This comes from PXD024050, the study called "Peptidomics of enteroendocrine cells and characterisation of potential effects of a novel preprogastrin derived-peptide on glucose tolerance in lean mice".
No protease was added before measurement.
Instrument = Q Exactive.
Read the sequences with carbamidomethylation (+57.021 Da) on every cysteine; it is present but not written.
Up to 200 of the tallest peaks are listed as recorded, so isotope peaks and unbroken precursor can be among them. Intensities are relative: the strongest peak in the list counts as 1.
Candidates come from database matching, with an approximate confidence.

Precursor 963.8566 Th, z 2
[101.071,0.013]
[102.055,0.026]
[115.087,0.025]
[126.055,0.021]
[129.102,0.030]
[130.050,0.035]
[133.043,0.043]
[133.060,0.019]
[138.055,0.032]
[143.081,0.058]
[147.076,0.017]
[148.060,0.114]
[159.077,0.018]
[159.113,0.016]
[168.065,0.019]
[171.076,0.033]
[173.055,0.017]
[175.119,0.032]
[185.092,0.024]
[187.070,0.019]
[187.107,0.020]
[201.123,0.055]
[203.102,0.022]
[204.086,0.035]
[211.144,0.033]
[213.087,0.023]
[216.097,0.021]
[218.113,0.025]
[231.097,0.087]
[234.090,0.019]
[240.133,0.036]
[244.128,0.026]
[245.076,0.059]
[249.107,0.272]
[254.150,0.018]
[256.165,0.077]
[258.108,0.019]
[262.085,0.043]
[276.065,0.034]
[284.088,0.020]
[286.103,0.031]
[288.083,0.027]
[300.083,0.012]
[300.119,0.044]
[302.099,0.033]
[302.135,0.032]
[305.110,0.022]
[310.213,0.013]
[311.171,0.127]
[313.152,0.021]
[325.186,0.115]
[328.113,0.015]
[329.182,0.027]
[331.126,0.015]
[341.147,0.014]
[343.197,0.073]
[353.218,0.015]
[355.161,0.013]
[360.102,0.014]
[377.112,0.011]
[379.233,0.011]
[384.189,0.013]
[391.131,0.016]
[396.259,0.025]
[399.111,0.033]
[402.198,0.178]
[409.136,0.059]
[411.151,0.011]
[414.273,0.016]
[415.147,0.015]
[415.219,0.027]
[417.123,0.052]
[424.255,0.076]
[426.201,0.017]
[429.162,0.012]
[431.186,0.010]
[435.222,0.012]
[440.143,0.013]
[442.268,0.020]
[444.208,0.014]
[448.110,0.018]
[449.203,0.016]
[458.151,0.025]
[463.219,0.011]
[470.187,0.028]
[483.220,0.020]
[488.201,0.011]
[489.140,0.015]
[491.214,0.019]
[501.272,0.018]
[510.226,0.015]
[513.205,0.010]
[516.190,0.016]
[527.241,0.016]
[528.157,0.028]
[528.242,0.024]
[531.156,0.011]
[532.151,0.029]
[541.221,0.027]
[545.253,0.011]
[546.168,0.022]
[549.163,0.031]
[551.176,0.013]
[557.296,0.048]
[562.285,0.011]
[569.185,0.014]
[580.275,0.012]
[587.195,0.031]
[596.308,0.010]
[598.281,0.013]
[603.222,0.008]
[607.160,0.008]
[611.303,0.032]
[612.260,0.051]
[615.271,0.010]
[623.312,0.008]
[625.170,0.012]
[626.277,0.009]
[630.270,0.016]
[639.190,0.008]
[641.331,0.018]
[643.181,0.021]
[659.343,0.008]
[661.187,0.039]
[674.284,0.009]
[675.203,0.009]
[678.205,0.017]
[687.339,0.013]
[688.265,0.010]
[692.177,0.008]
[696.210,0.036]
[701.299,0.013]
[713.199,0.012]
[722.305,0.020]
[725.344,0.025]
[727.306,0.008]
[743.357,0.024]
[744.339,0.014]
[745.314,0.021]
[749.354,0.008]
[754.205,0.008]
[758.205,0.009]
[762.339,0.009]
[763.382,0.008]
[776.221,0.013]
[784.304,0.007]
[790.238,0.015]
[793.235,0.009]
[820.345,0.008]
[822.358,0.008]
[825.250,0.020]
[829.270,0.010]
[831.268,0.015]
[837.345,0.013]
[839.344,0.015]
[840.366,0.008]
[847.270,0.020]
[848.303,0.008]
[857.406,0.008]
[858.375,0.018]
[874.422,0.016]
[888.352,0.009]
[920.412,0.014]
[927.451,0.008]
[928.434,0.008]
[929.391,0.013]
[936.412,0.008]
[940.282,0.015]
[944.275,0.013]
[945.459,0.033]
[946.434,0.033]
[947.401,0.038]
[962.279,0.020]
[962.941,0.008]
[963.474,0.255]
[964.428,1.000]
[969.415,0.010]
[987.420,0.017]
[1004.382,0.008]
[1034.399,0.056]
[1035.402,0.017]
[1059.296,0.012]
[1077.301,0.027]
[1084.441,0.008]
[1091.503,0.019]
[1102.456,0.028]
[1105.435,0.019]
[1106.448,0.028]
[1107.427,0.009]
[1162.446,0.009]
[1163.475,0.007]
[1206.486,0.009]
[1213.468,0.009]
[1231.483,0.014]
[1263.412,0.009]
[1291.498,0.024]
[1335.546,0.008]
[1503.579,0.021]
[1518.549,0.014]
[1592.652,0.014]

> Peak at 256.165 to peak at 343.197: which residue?
It works out to 87.032, which fits serine (S) (residue mass 87.032).

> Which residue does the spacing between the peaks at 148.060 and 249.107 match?
Between the peaks lies a gap of 101.047, matching threonine (T), for which the residue mass is 101.048.

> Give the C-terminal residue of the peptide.
E, glutamate.

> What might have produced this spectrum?
AALSVDGEDEDEGDDCTE
Probability: 99%

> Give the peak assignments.
102.055 imm. E, 115.087 a2+, 130.050 y1-H2O+, 133.043 imm. C(cam), 143.081 b2+, 148.060 y1+, 231.097 y2-H2O+, 249.107 y2+, 256.165 b3+, 284.088 DGE-H2O internal, 288.083 GDD internal, 302.099 DGE internal, 302.135 SVD internal, 325.186 b4-H2O+, 343.197 b4+, 360.102 DED internal, 377.112 DCT internal, 391.131 y3-H2O+, 409.136 y3+, 415.219 LSVD internal, 417.123 DGED internal, 424.255 b5-H2O+, 442.268 b5+, 448.110 GDDC internal, 557.296 b6+, 596.308 b7-H2O+, 639.190 y5+, 678.205 y6-H2O+, 696.210 y6+, 725.344 b8-H2O+, 743.357 b8+, 825.250 y7+, 840.366 b9-H2O+, 858.375 b9+, 940.282 y8+, 969.415 b10-H2O+, 987.420 b10+, 1084.441 b11-H2O+, 1102.456 b11+, 1213.468 b12-H2O+, 1231.483 b12+, 1518.549 b15+